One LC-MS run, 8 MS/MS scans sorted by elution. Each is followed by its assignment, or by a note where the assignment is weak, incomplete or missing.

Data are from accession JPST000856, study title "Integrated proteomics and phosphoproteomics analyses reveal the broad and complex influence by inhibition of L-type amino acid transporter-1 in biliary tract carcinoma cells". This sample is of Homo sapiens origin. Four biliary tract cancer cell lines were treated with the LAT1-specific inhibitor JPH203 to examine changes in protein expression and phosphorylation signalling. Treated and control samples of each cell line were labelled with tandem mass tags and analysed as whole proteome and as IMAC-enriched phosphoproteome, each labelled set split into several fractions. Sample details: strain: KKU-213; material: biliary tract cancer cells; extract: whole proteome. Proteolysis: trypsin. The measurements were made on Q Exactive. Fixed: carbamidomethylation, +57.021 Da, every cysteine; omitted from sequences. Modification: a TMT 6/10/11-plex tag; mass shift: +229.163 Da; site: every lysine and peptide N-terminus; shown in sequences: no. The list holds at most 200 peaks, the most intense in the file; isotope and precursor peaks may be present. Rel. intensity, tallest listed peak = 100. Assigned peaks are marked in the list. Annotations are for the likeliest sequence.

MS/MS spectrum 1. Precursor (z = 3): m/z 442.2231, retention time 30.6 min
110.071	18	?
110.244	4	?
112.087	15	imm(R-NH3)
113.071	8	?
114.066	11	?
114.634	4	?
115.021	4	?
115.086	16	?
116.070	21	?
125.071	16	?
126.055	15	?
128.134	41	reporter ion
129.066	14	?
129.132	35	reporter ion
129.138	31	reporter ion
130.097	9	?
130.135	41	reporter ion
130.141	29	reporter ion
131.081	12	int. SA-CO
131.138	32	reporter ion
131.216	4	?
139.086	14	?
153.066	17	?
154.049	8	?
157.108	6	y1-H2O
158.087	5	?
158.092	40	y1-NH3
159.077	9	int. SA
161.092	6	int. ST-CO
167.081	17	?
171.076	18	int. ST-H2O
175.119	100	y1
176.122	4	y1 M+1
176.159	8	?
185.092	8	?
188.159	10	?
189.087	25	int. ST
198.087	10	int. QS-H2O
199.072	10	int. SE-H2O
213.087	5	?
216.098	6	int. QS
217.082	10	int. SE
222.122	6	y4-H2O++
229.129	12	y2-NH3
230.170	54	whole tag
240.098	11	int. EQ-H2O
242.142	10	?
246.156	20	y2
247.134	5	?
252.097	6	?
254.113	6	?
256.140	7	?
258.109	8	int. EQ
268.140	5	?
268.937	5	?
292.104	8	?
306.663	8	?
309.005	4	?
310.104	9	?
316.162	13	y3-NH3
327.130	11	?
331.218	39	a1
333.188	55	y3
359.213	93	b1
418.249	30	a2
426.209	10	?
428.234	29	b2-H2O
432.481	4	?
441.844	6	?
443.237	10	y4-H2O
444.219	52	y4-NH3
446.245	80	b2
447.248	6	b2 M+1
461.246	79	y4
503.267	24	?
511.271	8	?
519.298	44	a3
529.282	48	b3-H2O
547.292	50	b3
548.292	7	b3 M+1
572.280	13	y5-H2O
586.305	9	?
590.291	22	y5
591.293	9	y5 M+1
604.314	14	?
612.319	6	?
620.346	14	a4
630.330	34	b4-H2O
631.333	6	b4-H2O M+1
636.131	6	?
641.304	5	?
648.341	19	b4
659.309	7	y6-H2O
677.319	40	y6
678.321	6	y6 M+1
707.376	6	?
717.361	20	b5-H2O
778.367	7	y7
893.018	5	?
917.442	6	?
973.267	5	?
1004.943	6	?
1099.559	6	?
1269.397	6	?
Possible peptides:
- ESTTSEQSAR [99%]
Mass error: +0.4 ppm

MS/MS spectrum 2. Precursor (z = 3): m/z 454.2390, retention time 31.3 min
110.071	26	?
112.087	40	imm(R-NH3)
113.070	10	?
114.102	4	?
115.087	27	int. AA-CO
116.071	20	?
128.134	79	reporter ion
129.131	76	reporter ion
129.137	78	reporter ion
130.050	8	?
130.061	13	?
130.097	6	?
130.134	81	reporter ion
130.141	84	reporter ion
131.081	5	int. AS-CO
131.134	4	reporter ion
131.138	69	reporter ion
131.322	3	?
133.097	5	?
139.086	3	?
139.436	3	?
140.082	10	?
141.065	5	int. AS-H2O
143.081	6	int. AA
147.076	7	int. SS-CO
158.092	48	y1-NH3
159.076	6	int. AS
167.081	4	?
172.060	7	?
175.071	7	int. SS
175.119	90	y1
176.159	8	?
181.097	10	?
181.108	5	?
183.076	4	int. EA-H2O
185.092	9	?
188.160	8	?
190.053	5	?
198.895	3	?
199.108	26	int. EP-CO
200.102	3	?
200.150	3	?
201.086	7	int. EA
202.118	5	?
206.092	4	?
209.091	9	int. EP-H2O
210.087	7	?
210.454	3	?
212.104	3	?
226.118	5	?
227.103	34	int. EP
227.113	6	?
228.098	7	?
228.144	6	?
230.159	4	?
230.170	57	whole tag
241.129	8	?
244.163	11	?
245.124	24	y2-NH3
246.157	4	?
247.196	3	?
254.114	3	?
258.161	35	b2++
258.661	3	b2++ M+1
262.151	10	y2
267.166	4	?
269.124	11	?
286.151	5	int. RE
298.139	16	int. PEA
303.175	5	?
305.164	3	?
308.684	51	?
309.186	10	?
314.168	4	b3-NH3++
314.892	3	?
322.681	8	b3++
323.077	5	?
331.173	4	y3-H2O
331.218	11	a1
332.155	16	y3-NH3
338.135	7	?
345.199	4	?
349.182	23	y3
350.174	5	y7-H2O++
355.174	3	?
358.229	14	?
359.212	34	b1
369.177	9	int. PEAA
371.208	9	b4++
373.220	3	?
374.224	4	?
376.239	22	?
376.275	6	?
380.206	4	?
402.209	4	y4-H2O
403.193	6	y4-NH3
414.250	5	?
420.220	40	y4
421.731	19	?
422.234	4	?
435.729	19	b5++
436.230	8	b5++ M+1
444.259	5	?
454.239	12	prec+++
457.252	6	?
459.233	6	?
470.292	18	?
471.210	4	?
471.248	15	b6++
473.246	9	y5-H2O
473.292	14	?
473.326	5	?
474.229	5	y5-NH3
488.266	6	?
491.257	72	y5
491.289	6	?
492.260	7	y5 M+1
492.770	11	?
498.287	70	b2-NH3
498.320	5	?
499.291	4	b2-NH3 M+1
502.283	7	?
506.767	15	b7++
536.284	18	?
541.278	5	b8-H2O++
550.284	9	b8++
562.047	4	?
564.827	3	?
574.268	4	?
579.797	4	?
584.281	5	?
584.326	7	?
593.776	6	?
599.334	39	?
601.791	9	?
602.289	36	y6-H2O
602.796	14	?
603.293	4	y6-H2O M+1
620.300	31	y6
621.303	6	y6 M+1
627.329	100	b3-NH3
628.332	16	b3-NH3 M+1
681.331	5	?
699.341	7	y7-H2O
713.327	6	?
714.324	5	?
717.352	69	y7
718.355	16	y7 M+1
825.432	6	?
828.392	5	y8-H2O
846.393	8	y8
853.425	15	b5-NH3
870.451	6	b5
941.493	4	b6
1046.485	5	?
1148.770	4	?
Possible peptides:
- EREPEAASSR [99%]
Mass error: +0.5 ppm

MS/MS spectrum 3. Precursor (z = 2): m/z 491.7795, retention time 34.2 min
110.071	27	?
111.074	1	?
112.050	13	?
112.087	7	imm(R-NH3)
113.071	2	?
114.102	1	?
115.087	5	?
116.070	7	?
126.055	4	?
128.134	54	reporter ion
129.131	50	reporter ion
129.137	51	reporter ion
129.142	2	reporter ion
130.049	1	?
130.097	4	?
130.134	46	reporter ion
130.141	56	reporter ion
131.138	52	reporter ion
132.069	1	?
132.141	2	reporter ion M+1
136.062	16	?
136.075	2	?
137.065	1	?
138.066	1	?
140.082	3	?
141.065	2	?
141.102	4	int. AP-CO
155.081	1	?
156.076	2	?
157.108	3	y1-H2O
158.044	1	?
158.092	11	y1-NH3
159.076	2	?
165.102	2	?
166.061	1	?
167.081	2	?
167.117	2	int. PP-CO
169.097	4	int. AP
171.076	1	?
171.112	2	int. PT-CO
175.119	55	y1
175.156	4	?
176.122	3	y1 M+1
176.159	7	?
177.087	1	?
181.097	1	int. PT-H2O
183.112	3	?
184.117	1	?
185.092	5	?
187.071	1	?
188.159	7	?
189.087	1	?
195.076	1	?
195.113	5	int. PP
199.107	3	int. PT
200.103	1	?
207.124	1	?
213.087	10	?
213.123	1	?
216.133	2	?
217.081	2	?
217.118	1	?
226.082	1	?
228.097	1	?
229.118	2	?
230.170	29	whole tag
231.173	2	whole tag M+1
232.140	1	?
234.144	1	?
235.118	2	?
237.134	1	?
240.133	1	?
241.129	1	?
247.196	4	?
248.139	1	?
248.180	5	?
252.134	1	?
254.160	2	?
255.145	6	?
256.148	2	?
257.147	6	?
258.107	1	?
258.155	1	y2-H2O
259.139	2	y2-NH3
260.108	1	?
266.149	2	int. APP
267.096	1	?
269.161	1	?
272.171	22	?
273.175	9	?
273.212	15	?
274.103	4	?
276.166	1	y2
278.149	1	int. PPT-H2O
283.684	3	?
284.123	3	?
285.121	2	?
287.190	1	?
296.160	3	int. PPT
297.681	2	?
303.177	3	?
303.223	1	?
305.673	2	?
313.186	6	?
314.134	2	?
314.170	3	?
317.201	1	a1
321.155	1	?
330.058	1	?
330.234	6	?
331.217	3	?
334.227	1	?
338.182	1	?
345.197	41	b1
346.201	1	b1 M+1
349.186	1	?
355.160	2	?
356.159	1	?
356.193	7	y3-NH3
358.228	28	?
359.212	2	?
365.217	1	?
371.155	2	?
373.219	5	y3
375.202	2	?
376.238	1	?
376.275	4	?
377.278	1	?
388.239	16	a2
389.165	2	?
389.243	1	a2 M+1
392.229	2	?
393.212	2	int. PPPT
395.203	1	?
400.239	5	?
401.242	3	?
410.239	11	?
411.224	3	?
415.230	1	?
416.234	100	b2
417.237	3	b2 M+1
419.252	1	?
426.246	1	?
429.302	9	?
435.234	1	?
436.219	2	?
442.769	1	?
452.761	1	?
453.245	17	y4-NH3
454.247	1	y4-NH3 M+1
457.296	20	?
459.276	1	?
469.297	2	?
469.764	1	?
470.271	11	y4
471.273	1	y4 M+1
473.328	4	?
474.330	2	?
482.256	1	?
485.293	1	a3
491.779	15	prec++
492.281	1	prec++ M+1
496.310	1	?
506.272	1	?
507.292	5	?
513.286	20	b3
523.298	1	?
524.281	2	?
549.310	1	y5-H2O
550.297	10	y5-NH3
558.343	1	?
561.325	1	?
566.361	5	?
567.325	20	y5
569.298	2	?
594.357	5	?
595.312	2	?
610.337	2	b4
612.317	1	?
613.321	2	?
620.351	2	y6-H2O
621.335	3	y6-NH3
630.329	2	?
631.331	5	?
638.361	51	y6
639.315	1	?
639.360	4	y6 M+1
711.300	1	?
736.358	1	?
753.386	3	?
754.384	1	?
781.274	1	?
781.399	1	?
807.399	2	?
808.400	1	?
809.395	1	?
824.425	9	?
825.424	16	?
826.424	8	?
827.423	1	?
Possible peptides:
- DAPPPTR [98%]
Mass error: -0.2 ppm

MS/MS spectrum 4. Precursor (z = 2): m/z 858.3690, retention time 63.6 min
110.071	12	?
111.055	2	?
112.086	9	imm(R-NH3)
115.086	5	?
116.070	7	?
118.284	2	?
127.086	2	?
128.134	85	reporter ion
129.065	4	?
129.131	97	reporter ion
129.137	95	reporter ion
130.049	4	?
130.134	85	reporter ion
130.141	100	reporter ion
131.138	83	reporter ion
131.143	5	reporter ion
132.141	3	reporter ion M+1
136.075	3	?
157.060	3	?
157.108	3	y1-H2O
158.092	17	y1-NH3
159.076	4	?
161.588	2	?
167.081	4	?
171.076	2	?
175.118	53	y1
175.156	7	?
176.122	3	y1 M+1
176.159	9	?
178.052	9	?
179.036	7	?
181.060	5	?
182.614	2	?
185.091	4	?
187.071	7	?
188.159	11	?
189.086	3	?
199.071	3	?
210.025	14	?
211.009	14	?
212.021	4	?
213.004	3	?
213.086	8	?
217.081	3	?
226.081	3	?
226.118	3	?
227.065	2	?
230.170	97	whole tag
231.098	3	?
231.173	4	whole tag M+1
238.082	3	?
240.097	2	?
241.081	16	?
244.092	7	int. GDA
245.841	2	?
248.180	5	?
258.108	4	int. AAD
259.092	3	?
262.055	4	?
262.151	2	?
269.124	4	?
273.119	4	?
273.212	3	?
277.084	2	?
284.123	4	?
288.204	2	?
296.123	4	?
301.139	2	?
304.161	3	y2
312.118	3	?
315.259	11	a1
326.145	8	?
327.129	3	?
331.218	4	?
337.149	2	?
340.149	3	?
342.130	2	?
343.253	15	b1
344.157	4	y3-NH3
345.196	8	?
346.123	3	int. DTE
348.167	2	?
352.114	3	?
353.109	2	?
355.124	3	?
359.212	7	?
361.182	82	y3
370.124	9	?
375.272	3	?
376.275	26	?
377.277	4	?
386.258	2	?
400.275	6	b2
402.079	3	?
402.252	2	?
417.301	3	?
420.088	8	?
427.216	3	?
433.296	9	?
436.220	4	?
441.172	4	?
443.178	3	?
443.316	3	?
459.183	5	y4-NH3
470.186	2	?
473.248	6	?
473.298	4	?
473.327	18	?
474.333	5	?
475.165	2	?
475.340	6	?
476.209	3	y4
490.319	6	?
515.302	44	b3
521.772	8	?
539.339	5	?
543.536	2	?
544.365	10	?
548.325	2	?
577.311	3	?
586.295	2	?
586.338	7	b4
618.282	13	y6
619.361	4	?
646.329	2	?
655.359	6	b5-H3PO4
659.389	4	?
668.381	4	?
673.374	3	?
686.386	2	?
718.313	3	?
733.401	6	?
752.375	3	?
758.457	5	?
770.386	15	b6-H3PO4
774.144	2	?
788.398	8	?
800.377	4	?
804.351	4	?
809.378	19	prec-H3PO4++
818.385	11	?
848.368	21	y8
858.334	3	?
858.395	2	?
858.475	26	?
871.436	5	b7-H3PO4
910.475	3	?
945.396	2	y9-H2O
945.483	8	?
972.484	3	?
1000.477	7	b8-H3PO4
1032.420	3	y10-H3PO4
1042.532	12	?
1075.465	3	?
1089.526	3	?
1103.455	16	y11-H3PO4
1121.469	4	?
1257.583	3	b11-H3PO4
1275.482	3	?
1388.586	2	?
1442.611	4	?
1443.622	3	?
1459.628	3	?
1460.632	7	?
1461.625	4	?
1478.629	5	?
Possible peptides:
- LGDAS(ph)DTEAADGER [95%]
Mass error: -0.9 ppm

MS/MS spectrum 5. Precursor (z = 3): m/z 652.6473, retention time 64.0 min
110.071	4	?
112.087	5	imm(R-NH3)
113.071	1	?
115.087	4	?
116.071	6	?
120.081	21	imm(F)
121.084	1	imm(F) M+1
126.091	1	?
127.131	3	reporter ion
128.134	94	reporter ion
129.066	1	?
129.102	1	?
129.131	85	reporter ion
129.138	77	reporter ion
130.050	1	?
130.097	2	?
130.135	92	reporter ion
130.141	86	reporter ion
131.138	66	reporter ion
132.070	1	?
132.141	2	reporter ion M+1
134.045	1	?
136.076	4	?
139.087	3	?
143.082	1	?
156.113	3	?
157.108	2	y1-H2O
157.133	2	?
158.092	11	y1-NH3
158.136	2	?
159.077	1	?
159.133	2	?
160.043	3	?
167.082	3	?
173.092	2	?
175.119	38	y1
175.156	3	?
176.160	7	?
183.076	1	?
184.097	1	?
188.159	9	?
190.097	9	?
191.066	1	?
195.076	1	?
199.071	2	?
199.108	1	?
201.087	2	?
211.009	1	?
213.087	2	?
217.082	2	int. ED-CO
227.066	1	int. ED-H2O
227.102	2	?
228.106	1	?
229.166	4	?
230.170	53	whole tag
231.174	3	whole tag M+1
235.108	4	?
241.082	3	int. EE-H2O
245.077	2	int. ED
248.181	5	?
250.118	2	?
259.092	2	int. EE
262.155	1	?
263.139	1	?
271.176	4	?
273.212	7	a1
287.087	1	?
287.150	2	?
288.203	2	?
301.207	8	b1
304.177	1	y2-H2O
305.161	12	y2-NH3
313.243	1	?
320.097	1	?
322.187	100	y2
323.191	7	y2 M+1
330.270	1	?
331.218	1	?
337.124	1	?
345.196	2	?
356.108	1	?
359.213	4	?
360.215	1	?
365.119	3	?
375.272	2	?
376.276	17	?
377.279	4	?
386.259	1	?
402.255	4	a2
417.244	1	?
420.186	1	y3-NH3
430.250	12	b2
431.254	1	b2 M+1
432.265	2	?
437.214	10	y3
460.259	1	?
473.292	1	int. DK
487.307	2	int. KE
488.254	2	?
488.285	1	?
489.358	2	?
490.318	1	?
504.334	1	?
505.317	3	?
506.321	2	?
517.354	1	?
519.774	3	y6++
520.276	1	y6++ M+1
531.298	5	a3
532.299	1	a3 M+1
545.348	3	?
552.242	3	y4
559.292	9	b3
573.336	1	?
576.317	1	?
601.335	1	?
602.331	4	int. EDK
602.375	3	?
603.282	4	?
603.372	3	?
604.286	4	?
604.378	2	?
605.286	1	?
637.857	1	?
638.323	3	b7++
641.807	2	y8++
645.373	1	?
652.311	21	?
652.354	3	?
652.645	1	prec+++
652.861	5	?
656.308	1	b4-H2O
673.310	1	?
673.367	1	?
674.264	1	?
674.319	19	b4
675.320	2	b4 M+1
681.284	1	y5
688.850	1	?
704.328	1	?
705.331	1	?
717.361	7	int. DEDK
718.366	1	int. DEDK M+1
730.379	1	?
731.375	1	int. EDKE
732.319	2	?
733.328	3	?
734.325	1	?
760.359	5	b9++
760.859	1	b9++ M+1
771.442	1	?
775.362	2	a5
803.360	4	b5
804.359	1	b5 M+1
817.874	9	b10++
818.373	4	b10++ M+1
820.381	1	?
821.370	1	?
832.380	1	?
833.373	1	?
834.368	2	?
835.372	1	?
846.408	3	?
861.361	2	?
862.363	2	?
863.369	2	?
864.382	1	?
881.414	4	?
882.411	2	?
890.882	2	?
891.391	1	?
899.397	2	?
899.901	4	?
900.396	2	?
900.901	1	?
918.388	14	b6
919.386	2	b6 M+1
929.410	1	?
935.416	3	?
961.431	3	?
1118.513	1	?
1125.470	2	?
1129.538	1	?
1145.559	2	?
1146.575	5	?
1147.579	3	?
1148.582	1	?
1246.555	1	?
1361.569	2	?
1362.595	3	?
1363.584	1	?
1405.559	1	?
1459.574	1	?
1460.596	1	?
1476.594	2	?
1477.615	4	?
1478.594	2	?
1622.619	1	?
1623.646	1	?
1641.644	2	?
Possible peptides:
- AEEDEDKEDDFR [99%]
Mass error: +2.0 ppm

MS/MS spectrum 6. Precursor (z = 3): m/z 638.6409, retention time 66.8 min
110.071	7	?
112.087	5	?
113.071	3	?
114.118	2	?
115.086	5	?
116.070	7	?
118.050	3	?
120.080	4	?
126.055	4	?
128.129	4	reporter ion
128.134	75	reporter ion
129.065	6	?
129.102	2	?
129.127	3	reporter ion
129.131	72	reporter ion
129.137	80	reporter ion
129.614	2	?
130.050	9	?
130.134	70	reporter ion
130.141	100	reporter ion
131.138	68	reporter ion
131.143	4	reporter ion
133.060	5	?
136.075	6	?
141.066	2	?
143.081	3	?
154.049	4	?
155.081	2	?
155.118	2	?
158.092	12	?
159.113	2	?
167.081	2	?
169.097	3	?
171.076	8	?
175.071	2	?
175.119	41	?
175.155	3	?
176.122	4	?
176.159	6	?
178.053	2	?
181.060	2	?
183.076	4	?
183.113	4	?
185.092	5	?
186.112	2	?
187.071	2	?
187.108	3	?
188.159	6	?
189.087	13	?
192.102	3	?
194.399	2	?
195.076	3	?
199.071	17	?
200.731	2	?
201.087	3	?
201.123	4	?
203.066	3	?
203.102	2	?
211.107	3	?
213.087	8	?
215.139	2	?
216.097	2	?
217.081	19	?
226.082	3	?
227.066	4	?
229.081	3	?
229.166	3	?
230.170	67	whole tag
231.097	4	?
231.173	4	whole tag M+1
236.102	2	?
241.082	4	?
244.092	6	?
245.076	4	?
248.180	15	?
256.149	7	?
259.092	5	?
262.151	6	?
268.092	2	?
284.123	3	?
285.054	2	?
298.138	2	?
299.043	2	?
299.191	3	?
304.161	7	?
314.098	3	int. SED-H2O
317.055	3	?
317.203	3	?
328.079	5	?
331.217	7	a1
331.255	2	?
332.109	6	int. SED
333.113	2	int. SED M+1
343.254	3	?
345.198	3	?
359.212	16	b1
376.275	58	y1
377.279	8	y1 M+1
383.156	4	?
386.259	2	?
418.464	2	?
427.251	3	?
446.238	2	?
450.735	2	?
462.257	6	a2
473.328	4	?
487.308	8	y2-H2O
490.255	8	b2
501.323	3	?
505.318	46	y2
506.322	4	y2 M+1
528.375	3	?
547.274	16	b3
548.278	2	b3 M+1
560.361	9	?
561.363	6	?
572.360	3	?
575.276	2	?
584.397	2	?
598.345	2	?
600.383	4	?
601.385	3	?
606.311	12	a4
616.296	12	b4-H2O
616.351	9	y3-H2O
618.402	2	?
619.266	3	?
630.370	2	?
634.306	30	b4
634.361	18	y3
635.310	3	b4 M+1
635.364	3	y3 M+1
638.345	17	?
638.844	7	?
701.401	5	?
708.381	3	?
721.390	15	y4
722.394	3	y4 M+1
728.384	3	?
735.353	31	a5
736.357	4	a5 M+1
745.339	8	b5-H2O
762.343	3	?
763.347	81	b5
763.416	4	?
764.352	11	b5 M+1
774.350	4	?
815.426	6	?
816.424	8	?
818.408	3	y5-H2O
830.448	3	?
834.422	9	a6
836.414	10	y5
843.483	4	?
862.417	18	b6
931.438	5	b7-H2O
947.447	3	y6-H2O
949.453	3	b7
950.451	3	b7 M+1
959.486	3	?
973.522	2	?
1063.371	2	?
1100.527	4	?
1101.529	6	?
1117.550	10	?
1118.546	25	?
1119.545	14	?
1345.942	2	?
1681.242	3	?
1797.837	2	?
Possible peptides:
- EMGSEVSEDSEEK [99%]
Mass error: +1.6 ppm

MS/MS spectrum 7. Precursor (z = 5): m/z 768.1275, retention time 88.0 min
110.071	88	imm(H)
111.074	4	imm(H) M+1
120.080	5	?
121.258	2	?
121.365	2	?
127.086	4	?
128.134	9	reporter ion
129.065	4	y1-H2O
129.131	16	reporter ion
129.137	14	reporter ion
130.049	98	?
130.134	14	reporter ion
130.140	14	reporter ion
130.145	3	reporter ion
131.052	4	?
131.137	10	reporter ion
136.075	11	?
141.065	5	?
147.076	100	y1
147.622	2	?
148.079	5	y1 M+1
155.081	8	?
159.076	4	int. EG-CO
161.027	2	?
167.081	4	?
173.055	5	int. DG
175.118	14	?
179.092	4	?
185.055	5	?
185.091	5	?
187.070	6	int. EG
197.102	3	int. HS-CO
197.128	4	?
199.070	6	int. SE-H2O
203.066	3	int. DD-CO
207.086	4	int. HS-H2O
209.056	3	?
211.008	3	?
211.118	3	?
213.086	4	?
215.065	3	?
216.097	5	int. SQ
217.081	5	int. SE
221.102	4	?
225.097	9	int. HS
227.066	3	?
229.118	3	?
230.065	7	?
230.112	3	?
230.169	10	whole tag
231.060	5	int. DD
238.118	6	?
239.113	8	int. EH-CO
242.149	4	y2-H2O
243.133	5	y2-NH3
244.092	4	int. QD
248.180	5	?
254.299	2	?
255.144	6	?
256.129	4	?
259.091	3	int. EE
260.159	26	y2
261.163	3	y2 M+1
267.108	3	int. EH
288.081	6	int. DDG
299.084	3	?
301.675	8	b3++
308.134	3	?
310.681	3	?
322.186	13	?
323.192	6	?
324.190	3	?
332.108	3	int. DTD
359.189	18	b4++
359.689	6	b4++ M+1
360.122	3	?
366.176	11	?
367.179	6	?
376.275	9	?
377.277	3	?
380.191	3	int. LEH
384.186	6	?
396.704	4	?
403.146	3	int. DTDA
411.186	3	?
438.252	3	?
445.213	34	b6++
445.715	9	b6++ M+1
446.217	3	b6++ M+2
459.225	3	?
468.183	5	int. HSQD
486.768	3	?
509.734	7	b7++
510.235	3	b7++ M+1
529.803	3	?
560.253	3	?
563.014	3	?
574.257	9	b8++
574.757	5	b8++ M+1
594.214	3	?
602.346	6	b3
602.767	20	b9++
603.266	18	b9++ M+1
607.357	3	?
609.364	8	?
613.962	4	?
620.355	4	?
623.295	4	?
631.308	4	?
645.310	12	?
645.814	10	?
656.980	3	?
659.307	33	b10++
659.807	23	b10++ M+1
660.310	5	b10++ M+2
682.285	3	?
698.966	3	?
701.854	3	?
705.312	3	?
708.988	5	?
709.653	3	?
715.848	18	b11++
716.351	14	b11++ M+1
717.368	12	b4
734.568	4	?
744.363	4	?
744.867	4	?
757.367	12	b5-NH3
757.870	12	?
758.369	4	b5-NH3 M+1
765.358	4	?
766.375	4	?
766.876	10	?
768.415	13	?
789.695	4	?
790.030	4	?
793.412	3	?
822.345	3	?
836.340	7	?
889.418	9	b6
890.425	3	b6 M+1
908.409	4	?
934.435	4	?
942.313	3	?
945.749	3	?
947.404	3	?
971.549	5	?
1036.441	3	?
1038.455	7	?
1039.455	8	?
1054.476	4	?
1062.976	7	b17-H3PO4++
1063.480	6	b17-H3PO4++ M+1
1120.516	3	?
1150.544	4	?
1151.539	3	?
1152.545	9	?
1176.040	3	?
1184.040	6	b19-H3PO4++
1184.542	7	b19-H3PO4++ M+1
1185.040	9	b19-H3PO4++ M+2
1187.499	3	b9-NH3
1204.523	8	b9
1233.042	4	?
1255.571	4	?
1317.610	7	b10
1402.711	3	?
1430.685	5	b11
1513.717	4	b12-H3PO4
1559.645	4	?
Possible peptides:
- TRDDGDEEGLLT(ph)HSEEELEHSQDTDADDGALQ [55%]
- TRDDGDEEGLLTHS(ph)EEELEHSQDTDADDGALQ [35%]

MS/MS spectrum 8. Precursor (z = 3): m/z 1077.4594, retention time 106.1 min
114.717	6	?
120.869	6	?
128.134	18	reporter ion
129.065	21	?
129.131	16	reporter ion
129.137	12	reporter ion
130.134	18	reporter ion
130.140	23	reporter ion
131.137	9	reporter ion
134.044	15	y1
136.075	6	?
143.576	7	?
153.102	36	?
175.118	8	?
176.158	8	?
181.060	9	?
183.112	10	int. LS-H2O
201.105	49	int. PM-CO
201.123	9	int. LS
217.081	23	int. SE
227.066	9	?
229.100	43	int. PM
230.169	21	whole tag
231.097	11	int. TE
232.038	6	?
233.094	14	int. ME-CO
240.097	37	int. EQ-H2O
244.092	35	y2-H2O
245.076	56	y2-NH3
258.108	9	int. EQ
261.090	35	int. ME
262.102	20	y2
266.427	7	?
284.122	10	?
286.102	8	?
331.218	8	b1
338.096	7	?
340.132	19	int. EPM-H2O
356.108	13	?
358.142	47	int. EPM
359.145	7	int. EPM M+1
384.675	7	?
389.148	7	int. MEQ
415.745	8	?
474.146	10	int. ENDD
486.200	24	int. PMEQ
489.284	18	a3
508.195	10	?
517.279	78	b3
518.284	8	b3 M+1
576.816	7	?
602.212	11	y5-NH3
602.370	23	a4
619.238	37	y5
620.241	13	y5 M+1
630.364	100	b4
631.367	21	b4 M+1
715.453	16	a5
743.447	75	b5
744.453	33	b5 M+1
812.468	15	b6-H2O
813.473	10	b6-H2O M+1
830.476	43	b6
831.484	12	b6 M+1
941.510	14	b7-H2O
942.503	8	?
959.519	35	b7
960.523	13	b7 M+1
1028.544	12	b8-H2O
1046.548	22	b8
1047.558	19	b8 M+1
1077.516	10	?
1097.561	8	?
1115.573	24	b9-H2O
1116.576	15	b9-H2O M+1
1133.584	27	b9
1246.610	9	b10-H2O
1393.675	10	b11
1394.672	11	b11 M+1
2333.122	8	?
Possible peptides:
- TGEILSESSMENDDEATEVTDEPMEQD [90%]
Mass error: +2.3 ppm